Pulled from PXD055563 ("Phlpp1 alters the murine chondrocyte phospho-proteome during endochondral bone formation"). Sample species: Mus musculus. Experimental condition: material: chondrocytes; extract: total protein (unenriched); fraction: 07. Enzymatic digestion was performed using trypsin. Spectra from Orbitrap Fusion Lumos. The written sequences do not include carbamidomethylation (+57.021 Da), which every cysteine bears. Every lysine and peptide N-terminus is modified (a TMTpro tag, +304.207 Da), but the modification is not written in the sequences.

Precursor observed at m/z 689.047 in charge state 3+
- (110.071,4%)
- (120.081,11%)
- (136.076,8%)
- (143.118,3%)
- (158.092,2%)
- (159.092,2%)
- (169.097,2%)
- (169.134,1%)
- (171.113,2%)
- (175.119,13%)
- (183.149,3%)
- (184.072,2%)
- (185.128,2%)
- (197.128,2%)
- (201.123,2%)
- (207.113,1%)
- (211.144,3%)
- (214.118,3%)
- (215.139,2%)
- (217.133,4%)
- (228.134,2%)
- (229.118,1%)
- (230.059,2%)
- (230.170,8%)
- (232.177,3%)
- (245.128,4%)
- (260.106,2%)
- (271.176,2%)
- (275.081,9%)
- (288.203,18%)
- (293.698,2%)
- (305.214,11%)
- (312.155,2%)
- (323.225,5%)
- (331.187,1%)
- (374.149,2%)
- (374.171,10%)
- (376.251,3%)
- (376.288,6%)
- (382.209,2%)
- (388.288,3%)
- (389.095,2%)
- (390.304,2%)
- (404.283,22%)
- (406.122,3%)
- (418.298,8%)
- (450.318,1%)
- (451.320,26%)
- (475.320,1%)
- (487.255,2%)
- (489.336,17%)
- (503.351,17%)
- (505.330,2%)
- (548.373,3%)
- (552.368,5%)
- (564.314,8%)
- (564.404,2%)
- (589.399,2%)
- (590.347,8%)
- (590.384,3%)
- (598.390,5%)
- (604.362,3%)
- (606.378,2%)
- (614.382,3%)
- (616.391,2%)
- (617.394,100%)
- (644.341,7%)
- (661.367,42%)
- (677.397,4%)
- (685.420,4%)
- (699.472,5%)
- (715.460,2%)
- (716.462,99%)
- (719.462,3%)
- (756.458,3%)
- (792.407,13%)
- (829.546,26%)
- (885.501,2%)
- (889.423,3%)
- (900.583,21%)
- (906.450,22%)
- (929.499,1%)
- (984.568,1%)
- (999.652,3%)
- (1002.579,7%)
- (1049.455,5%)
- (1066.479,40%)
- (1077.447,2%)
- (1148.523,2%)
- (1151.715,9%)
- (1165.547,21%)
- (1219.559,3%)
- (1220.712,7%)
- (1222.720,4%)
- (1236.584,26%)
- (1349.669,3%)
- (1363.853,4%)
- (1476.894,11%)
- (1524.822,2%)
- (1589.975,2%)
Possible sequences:
* VVNVLAVCNMPFEIR, 99%
Mods: only the fixed ones | Chemical formula: C86[13C]7H154N22[15N]2O24S2 | Theoretical neutral mass: 2064.1185 Da | Cleavages seen: 13 of 14 | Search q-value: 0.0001 | Source protein: TATA box-binding protein-like 1 (Tbpl1, P62340) | Measured neutral mass: 2064.119 Da | Residues whose order the peaks leave open: F12-E13
Interpreted peaks:
617.394 → b3
716.462 → b4
661.367 → y5
1066.479 → y8
1236.584 → y10
829.546 → b5
404.283 → b1
906.450 → y7
900.583 → b6
1165.547 → y9
288.203 → y2
503.351 → b2
792.407 → y6
175.119 → y1
305.214 → intact tag
120.081 → immonium F
374.171 → internal PFE
275.081 → internal CN
564.314 → y4
644.341 → y5-NH3
376.288 → a1
1049.455 → y8-NH3
245.128 → internal PF
217.133 → internal PF-CO
1349.669 → y11
889.423 → y7-NH3
999.652 → b7
214.118 → internal VN
1219.559 → y10-NH3
406.122 → internal CNM
143.118 → internal AV-CO
374.149 → internal VCN
487.255 → internal PFEI
158.092 → y1-NH3
260.106 → internal VC
589.399 → a3
271.176 → y2-NH3
1148.523 → y9-NH3
185.128 → internal LA
171.113 → internal AV
331.187 → y5²⁺